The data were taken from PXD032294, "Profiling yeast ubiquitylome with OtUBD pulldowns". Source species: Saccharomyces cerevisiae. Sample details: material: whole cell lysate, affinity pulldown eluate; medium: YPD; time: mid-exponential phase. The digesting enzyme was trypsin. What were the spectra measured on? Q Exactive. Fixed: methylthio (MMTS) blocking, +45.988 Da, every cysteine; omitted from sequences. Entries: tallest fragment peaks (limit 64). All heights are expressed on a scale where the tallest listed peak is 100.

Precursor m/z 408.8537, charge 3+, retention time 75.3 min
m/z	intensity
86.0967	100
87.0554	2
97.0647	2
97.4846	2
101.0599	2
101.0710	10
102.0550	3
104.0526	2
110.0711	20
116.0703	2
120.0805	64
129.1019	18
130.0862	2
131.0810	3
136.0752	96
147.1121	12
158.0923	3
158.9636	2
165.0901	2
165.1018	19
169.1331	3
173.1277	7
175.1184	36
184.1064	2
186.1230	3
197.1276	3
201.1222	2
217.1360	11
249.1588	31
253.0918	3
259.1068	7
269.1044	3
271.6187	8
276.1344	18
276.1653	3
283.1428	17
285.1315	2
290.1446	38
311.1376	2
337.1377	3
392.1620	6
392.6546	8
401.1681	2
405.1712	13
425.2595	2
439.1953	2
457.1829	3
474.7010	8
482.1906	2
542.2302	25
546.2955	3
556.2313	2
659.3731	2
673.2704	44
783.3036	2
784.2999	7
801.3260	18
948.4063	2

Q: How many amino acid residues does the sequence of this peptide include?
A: 9 residues in total.

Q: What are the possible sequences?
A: LYFQMHDDR (prob. 0.99)

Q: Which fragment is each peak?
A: 86.0967 -> immonium L/I | 101.0710 -> immonium Q | 104.0526 -> immonium M | 110.0711 -> immonium H | 120.0805 -> immonium F | 136.0752 -> immonium Y | 158.0923 -> y1-NH3 | 175.1184 -> y1 | 249.1588 -> a2 | 253.0918 -> int(HD) | 269.1044 -> int(MH) | 271.6187 -> y4^2 | 276.1344 -> int(FQ) | 283.1428 -> int(YF-CO) | 290.1446 -> y2 | 311.1376 -> int(YF) | 337.1377 -> y5^2 | 392.1620 -> y6-H2O^2 | 392.6546 -> y6-NH3^2 | 401.1681 -> y6^2 | 405.1712 -> y3 | 439.1953 -> int(YFQ) | 474.7010 -> y7^2 | 542.2302 -> y4 | 556.2313 -> y8^2 | 673.2704 -> y5 | 784.2999 -> y6-NH3 | 801.3260 -> y6

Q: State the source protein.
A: N-terminal acetyltransferase A complex subunit NAT1 (NAT1, P12945), residues 614 to 622.